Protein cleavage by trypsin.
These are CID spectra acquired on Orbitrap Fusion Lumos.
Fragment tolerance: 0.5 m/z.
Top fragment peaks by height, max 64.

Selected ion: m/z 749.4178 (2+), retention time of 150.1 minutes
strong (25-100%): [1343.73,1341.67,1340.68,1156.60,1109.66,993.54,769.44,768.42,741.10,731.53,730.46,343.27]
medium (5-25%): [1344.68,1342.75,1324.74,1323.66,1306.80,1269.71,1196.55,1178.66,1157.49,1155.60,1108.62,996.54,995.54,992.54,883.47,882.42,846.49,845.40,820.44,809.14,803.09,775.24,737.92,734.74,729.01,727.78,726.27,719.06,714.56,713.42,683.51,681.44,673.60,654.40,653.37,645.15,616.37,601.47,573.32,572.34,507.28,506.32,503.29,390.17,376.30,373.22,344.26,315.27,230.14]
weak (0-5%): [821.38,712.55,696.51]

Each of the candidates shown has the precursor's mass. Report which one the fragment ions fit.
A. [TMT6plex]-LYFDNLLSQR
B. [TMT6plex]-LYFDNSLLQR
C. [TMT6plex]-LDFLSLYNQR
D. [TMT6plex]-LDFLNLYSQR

A, i.e. [TMT6plex]-LYFDNLLSQR.

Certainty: very strong
Ions assigned: y6 at 730.46; b4 at 768.42; b1 at 343.27; b2 at 506.32; y9 at 1155.60; b6 at 995.54; y8 at 992.54; b7 at 1108.62; b5 at 882.42; y7 at 845.40; a1 at 315.27; b9-NH3 at 1306.80; y4 at 503.29; y5 at 616.37; b3 at 653.37; b9 at 1323.66; b8-NH3 at 1178.66; y6-NH3 at 713.42; y3-NH3 at 373.22; y3 at 390.17; y6-H2O at 712.55